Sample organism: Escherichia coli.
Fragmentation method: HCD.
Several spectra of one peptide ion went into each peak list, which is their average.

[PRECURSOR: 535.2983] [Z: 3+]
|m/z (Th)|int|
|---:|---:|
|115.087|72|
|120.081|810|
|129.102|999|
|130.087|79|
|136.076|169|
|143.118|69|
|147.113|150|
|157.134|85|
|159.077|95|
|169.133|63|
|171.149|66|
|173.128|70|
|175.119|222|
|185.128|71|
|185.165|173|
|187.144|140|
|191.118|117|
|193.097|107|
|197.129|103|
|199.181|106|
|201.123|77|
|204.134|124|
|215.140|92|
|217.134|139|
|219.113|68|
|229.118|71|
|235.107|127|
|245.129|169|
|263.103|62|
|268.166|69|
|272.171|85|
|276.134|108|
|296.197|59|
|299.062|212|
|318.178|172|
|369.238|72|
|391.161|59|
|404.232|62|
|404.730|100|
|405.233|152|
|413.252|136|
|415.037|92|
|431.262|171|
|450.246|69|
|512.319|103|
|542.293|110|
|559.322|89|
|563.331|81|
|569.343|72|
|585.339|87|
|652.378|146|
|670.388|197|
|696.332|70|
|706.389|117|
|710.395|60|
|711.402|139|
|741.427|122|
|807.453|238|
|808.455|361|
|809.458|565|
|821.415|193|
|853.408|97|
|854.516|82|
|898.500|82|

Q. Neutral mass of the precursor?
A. In daltons, 1602.873, from (m/z − 1.00728) × 3.

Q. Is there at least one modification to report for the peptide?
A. No, none to report.

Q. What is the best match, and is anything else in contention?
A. KGQVVGTIDFQLNGK
Confidence: 99%
Competing matches: -

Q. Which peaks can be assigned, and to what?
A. 120.081 [imm F], 129.102 [y1-18], 130.087 [y1-17], 147.113 [y1], 204.134 [y2], 318.178 [y3], 391.161 [int. DFQ], 413.252 [b4], 431.262 [y4], 512.319 [b5], 542.293 [y5-17], 559.322 [y5], 569.343 [b6], 652.378 [b7-18], 670.388 [b7], 706.389 [y6], 821.415 [y7], 898.500 [b9]